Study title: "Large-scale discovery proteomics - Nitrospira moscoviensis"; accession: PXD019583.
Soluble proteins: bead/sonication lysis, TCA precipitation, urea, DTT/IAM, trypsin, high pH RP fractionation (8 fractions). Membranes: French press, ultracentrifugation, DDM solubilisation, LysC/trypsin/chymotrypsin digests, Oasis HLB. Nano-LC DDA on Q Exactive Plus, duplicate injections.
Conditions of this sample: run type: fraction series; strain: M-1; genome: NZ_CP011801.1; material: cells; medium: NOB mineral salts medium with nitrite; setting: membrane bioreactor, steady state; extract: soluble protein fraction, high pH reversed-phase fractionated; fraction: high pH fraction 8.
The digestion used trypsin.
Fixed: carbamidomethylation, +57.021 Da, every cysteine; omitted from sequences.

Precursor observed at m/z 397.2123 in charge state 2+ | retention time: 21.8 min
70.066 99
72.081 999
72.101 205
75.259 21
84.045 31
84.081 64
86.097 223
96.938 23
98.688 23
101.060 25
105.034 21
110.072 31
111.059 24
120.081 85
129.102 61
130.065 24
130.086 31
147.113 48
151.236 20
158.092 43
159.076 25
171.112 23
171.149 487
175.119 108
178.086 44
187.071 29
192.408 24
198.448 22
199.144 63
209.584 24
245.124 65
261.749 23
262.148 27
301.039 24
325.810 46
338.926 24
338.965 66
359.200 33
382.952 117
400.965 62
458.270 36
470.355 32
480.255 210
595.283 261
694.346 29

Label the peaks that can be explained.
Imm-V = 72.081, Imm-F = 120.081, y(1)-17 = 158.092, int DA-28 = 159.076, a(2) = 171.149, y(1) = 175.119, int DA = 187.071, b(2) = 199.144, y(2)-17 = 245.124, y(2) = 262.148, y(4) = 480.255, y(5) = 595.283, y(6) = 694.346

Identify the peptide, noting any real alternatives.
VVDAFSR
Conf.: confident, 99%

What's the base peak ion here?
m/z 72.081 corresponds to Imm-V, i.e. the immonium ion of valine.

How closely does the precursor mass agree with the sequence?
We calculate m/z 397.2138, so the error is -3.7 ppm.